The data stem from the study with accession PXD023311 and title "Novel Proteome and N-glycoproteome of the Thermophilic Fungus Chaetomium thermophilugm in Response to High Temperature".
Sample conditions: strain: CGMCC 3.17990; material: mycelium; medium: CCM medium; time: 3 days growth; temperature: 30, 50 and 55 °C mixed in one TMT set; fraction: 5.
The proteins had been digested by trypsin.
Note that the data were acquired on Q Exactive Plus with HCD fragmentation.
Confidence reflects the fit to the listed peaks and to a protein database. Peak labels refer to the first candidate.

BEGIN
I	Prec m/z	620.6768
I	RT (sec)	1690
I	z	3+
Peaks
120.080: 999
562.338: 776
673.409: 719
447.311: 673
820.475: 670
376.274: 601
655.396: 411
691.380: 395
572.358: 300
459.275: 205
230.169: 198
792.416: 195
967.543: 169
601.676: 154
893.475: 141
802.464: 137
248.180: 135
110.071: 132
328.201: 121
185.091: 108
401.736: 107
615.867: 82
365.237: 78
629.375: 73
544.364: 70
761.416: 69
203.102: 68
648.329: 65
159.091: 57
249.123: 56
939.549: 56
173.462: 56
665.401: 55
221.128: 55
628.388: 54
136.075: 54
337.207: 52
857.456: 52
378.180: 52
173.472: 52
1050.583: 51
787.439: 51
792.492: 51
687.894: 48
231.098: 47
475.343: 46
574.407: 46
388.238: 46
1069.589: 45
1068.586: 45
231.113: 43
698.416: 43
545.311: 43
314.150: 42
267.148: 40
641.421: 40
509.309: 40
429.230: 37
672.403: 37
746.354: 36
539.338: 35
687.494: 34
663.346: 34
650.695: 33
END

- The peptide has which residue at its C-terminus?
  K = lysine.

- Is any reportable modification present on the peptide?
  Yes. The peptide carries the following: a TMT 6/10/11-plex tag on the N-terminus, deamidation on N11 and a TMT 6/10/11-plex tag on K13.

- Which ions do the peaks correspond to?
  F immonium 120.08 | internal TT-18 185.09 | internal TT 203.10 | internal TF-28 221.13 | tag ion 230.17 | internal TE 231.10 | internal TF-18 231.11 | internal TF 249.12 | y1 376.27 | b2 388.24 | y2 447.31 | b3 459.28 | a4 544.36 | y3-17 545.31 | y3 562.34 | b4 572.36 | b5-18 655.40 | b5 673.41 | y4 691.38 | b6-18 802.46 | b6 820.48 | y6 893.48 | a7 939.55 | b7 967.54 | b8-18 1050.58 | b8 1068.59 | b8+i 1069.59

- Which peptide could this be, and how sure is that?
  [+229.1629]-GTAITFFTTEN[+0.9840]AK[+229.1629]
How sure: 99%

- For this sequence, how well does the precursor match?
  By calculation the m/z is 620.6767, which means an error of +0.2 ppm.